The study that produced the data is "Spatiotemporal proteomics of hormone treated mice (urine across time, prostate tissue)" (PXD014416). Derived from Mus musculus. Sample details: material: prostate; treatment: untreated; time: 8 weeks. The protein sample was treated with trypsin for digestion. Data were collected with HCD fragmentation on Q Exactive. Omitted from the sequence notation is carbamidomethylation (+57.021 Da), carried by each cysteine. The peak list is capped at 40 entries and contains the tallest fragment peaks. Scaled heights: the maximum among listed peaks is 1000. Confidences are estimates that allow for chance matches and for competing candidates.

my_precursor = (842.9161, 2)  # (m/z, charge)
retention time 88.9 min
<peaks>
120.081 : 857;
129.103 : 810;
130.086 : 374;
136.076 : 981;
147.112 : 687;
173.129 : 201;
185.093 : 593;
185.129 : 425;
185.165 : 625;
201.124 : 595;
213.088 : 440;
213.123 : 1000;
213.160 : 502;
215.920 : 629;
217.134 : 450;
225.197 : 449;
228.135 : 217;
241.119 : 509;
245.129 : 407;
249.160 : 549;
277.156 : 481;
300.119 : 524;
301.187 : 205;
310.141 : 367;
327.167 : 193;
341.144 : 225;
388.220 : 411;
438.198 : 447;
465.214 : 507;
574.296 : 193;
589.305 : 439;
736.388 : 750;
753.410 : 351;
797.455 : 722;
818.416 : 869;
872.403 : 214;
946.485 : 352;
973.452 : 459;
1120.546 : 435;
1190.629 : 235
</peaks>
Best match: VLSPSDLTMYLSACK
Match confidence: highly likely, 90%
Runners-up: -
Modifications: only the fixed ones | Molecular formula: C73H121N17O24S2 | Calculated mass: 1683.8212 Da | Precursor mass error: -2.1 ppm | Share of listed intensity explained: 29% | Cleavages seen: 5 of 14 | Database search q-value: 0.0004 | Organism: Mus musculus
Ions assigned:
y(1)-H2O 129.103
y(1)-NH3 130.086
immonium Y 136.076
y(1) 147.112
a(2) 185.165
b(2) 213.160
int PSD 300.119
y(4) 465.214
y(7) 872.403
y(8) 973.452